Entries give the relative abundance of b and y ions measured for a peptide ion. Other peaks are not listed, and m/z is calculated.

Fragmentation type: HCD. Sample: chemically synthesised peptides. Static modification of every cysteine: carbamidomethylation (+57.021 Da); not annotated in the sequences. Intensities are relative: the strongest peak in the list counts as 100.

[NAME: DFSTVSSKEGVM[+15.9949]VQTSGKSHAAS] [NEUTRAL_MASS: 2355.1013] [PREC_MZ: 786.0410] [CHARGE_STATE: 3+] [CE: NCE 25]
mz|Rel. Int.|label
263.1026|43|b2+
350.1347|22|b3+
487.2385|16|y10++
536.7727|13|y11++
550.2507|21|b5+
642.7925|23|b12++
657.3315|23|y7+
744.3635|28|y8+
756.3560|12|b14++
845.4112|54|y9+
860.4202|25|y17++
903.9362|100|y18++
953.4704|37|y19++
973.4697|24|y10+
1003.9942|27|y20++
1047.5103|33|y21++
//

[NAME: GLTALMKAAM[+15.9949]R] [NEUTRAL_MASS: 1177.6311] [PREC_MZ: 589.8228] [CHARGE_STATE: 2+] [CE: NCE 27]
mz|Rel. Int.|label
171.1128|18|b2+
175.1190|15|y1+
272.1605|28|b3+
322.1544|4|y2+
343.1976|43|b4+
362.1856|4|y6++
393.1915|17|y3+
418.7277|22|y7++
454.2462|34|y8++
456.2816|34|b5+
464.2286|48|y4+
504.7701|100|y9++
561.3121|10|y10++
587.3221|22|b6+
592.3235|68|y5+
715.4171|3|b7+
723.3640|91|y6+
786.4542|9|b8+
836.4481|42|y7+
857.4913|5|b9+
907.4852|20|y8+
1004.5267|3|b10+
1008.5329|15|y9+
//

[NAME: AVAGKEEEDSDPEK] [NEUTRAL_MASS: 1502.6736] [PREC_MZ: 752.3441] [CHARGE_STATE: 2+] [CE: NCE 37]
mz|Rel. Int.|label
147.1128|20|y1+
171.1128|33|b2+
242.1499|5|b3+
276.1554|12|y2+
299.1714|3|b4+
373.2082|100|y3+
427.2664|4|b5+
488.2351|5|y4+
556.3090|7|b6+
575.2672|14|y5+
603.2620|3|y10++
631.7728|6|y11++
667.2913|7|y12++
685.3515|5|b7+
690.2941|8|y6+
814.3941|2|b8+
819.3367|8|y7+
929.4211|3|b9+
948.3793|13|y8+
1077.4219|22|y9+
1131.4800|11|b11+
1205.5168|3|y10+
1262.5383|7|y11+
1333.5754|8|y12+
//

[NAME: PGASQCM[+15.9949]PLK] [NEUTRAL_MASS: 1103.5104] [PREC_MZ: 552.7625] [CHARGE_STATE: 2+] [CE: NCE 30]
mz|Rel. Int.|label
147.1128|86|y1+
155.0815|84|b2+
226.1186|86|b3+
313.1506|15|b4+
357.2496|46|y3+
441.2092|20|b5+
664.3157|45|y5+
748.2753|24|b7+
792.3743|23|y6+
879.4063|59|y7+
950.4434|32|y8+
1007.4648|100|y9+
//

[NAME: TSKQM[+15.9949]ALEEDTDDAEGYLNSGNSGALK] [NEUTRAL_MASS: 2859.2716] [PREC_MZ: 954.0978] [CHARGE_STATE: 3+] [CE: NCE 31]
mz|Rel. Int.|label
147.1128|8|y1+
189.0870|4|b2+
260.1969|8|y2+
317.1819|1|b3+
331.2340|3|y3+
388.2554|13|y4+
445.2405|5|b4+
453.2235|1|b8++
475.2875|12|y5+
480.7591|2|y10++
575.2582|4|b10++
589.3304|7|y6+
592.2759|7|b5+
625.7821|2|b11++
646.3519|29|y7+
663.3130|13|b6+
683.2956|5|b12++
733.3839|48|y8+
740.8090|11|b13++
776.3971|16|b7+
840.8489|2|b15++
847.4268|100|y9+
869.3596|6|b16++
905.4397|11|b8+
960.5109|71|y10+
1034.4823|11|b9+
1123.5742|21|y11+
1149.5093|7|b10+
1180.5957|58|y12+
1250.5569|2|b11+
1309.6383|18|y13+
1365.5839|4|b12+
1380.6754|5|y14+
1480.6108|3|b13+
1495.7023|2|y15+
1551.6479|2|b14+
1610.7292|2|y16+
//

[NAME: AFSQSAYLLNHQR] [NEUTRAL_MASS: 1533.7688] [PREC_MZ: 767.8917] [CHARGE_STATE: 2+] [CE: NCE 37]
mz|Rel. Int.|label
175.1190|35|y1+
219.1128|76|b2+
303.1775|35|y2+
306.1448|18|b3+
390.7274|3|y6++
434.2034|3|b4+
440.2365|40|y3+
472.2591|5|y7++
507.7776|3|y8++
521.2354|6|b5+
551.2936|4|y9++
554.2794|71|y4+
592.2725|2|b6+
658.8389|3|y11++
667.3634|86|y5+
732.3731|1|y12++
755.3359|1|b7+
780.4475|77|y6+
943.5108|87|y7+
981.5040|1|b9+
1014.5479|63|y8+
1101.5800|100|y9+
1229.6385|16|y10+
1316.6705|27|y11+
//

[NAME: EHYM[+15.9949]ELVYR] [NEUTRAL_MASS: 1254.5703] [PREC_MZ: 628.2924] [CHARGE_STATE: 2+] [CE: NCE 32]
mz|Rel. Int.|label
175.1190|23|y1+
267.1088|100|b2+
338.1823|26|y2+
413.7100|1|y6++
430.1721|27|b3+
437.2507|22|y3+
550.3348|26|y4+
563.7711|38|y8++
577.2075|3|b4+
679.3774|33|y5+
706.2501|3|b5+
819.3342|3|b6+
826.4128|31|y6+
918.4026|2|b7+
989.4761|54|y7+
1081.4659|1|b8+
1126.5350|1|y8+
//

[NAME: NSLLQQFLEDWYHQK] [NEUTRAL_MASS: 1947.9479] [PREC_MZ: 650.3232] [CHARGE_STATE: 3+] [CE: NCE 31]
mz|Rel. Int.|label
147.1128|13|y1+
202.0822|96|b2+
275.1714|41|y2+
315.1663|100|b3+
412.2303|60|y3+
428.2504|14|b4+
438.7036|5|y6++
503.2249|13|y7++
556.3090|4|b5+
559.7669|16|y8++
575.2936|35|y4+
633.3011|34|y9++
684.3675|4|b6+
697.3304|37|y10++
761.3597|97|y11++
761.3729|97|y5+
817.9017|96|y12++
831.4359|5|b7+
874.4437|44|y13++
876.3999|62|y6+
917.9598|15|y14++
1005.4424|90|y7+
1118.5265|70|y8+
1265.5950|55|y9+
1393.6536|23|y10+
//

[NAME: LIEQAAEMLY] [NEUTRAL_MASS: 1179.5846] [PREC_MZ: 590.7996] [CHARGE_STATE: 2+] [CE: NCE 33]
mz|Rel. Int.|label
182.0812|100|y1+
227.1754|8|b2+
295.1652|25|y2+
356.2180|2|b3+
484.2766|4|b4+
555.3137|11|b5+
626.3508|13|b6+
755.3934|35|b7+
886.4339|13|b8+
//